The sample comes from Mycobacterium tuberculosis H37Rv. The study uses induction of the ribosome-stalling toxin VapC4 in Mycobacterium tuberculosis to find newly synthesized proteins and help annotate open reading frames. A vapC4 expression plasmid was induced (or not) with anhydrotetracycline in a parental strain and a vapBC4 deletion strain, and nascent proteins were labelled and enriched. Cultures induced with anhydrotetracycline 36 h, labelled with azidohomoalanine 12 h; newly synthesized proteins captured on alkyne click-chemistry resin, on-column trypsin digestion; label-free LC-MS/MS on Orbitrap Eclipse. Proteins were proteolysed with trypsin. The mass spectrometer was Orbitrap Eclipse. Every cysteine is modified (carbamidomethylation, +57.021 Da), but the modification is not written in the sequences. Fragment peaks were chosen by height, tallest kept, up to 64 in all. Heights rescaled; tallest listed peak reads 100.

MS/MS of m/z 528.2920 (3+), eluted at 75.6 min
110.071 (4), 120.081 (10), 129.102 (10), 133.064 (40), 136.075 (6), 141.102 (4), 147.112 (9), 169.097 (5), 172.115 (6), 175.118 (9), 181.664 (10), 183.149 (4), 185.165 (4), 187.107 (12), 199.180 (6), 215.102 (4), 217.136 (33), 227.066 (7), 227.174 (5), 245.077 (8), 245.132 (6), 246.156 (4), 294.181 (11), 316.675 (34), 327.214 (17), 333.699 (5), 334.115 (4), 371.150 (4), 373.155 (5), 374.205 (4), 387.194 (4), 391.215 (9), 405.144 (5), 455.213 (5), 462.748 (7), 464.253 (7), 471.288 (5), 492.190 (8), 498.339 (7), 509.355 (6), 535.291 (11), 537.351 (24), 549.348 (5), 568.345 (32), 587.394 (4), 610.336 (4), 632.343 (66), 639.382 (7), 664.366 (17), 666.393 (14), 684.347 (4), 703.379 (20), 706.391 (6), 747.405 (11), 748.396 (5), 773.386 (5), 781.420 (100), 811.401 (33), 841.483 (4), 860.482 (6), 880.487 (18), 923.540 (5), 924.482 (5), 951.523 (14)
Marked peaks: b7 781.42; y6 632.34; y6(2+) 316.68; y6-CH4SO 568.35; b5 537.35; y7 703.38; b8 880.49; b3 327.21; b9 951.52; b6 666.39; int DV-CO 187.11; y5 535.29; y1-H2O 129.10; y1 147.11; b7(2+) 391.22; int ED 245.08; y4 464.25; int ED-H2O 227.07; y7-CH4SO 639.38; a5 509.36; int PAGM[Oxidation] 373.16; b6(2+) 333.70; int AP 169.10; int PIED 455.21; int DV 215.10; int AP-CO 141.10
Best candidate: RGLPIEDVAPAGM[Oxidation]LK 99%
PTMs: oxidation on M13
Calculated monoisotopic mass: 1581.8549 Da
Protein match: Small ribosomal subunit protein uS5 (rpsE, P9WH33)
Order not shown by the fragments: R1-L3, P4-I5, G12-L14